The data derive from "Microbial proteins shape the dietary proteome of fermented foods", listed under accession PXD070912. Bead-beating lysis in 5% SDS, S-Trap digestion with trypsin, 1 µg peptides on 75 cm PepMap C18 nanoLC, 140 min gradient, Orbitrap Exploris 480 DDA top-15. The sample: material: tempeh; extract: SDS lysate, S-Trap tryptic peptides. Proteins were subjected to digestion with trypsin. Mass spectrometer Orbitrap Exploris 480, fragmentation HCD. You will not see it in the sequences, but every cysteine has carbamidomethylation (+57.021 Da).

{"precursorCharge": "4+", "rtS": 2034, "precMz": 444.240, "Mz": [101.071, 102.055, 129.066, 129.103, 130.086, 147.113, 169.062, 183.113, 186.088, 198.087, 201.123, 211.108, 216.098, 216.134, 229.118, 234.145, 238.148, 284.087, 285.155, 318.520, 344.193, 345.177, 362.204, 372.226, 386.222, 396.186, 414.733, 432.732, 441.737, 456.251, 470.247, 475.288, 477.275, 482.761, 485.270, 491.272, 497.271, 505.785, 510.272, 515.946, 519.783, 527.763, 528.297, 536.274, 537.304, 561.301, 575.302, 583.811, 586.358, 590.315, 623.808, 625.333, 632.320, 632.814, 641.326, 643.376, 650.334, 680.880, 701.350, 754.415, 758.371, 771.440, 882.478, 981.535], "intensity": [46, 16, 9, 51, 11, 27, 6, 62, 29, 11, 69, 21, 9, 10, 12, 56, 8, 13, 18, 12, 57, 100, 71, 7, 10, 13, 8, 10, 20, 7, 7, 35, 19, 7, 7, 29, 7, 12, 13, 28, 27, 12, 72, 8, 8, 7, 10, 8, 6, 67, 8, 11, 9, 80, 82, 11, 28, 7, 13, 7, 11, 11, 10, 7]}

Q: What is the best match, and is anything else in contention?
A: EVGQKTKEVGQDIQSK
P(correct): 0.99

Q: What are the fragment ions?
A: 147.113 y1, 234.145 y2, 362.204 y3, 475.288 y4, 238.148 y4(2+), 590.315 y5, 680.880 y12(2+), 515.946 y14(3+), 229.118 b2, 771.440 b7, 386.222 b7(2+), 650.334 b12(2+), 129.103 y1-18, 130.086 y1-17, 216.134 y2-18, 344.193 y3-18, 345.177 y3-17, 701.350 y6-17, 758.371 y7-17, 211.108 b2-18, 396.186 b4-18, 625.333 b6-18, 754.415 b7-17, 441.737 b8-18(2+), 981.535 b9-18, 491.272 b9-18(2+), 519.783 b10-18(2+), 583.811 b11-18(2+), 641.326 b12-18(2+), 102.055 a1, 201.123 a2, 186.088 int. GQ, 198.087 int. QS-18, 216.098 int. QS, 285.155 int. VGQ, 101.071 immonium Q

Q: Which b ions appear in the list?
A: b2, b7 and b12.

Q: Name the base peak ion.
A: What appears at m/z 345.177 is y3-17, namely the last 3 residues (QSK), charge 1+ after loss of ammonia.

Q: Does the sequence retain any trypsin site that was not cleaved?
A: Missed cleavage count: 2; located after K5 and K7.

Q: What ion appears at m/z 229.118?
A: You are looking at b2 at m/z 229.118, which corresponds to the first 2 residues (EV), charge 1+.